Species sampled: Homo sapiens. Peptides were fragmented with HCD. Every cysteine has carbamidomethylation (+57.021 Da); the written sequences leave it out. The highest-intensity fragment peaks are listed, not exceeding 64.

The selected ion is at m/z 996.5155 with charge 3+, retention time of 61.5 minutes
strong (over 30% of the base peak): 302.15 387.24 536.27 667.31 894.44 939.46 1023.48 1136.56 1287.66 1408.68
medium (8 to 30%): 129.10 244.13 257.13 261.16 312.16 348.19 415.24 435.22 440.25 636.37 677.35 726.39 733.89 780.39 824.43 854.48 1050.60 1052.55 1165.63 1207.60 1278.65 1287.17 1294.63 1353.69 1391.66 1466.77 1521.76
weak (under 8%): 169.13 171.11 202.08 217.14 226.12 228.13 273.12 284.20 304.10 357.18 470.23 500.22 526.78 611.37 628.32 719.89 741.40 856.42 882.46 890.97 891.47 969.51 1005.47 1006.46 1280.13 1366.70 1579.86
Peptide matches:
1) LGMLPVDKPVGMDILNSAIENLMTSSNK (confident, 99%)
Modified residues: none; Formula: C128H219N33O42S3; Calculated monoisotopic mass: 2986.5178 Da; Error: +2.3 ppm; Share of listed intensity explained: 77%; Backbone bonds with an ion: 20 of 27; Protein's organism: Homo sapiens; Neutral mass: 2986.525 Da; Order not shown by the fragments: L1-G2, P5-D7, P9-V10, G11-D13, N27-K28
Ion assignments: {"129.10": "y1-H2O", "171.11": "b2", "202.08": "int NS", "228.13": "int LN", "244.13": "y2-NH3", "261.16": "y2", "273.12": "int NSA", "302.15": "b3", "304.10": "int GMD", "312.16": "int PVD", "348.19": "y3", "357.18": "int IEN", "387.24": "a4", "415.24": "b4", "435.22": "y4", "440.25": "int PVDK", "500.22": "int PVGMD", "536.27": "y5", "636.37": "int PVDKPV", "667.31": "y6", "677.35": "b13²⁺", "726.39": "b7", "733.89": "b14²⁺", "780.39": "y7", "854.48": "b8", "882.46": "b17-NH3²⁺", "890.97": "b17²⁺", "891.47": "b17²⁺ M+1", "894.44": "y8", "1005.47": "y9-H2O", "1006.46": "y9-NH3", "1023.48": "y9", "1050.60": "b10", "1136.56": "y10", "1207.60": "y11", "1278.65": "y24-NH3²⁺", "1294.63": "y12", "1353.69": "b13", "1391.66": "y13-NH3", "1408.68": "y13", "1466.77": "b14", "1521.76": "y14", "1579.86": "b15"}